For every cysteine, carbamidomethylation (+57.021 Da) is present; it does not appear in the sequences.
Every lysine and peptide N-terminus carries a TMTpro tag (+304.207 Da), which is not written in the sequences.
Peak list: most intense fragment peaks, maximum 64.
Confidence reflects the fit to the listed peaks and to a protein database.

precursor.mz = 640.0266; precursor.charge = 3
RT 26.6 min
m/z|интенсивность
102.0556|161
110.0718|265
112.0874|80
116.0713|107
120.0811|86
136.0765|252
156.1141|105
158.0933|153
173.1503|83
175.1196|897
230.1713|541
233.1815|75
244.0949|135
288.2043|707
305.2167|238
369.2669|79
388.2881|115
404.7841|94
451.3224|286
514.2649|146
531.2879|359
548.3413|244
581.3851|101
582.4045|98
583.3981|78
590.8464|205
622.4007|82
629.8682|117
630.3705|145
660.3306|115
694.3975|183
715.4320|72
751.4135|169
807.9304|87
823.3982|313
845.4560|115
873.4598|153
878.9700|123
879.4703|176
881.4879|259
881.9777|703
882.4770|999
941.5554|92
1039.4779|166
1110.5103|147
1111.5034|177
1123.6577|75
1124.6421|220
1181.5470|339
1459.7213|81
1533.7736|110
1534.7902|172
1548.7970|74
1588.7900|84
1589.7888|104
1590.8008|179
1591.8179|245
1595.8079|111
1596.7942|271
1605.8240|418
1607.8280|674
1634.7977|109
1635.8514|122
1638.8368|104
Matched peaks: y1 (175.1196); y2 (288.2043); y4 (531.2879); y5 (660.3306); y6 (823.3982); y8 (1039.4779); y9 (1110.5103); y10 (1181.5470); b1++ (369.2669); b2++ (404.7841); b5++ (548.3413); b6++ (629.8682); b7++ (694.3975); b8++ (751.4135); y1-NH3 (158.0933); y4-NH3 (514.2649); imm. E (102.0556); imm. R-NH3 (112.0874); imm. Y (136.0765); tag ion (305.2167); b6++ 13C (630.3705)
Candidates:
- KAASEYENEIR - 99%
Mods: only the fixed ones; Chemical formula: C71[13C]14H138N18[15N]4O27; Calculated mass: 1917.0453 Da; Mass error: +6.6 ppm; Share of listed intensity explained: 38%; Cleavages seen: 9 of 10

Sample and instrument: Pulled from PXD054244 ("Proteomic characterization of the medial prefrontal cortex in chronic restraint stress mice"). The origin of the sample is Mus musculus. Recorded for this sample: material: medial prefrontal cortex. Cleaved with trypsin. Measured on Orbitrap Fusion Lumos.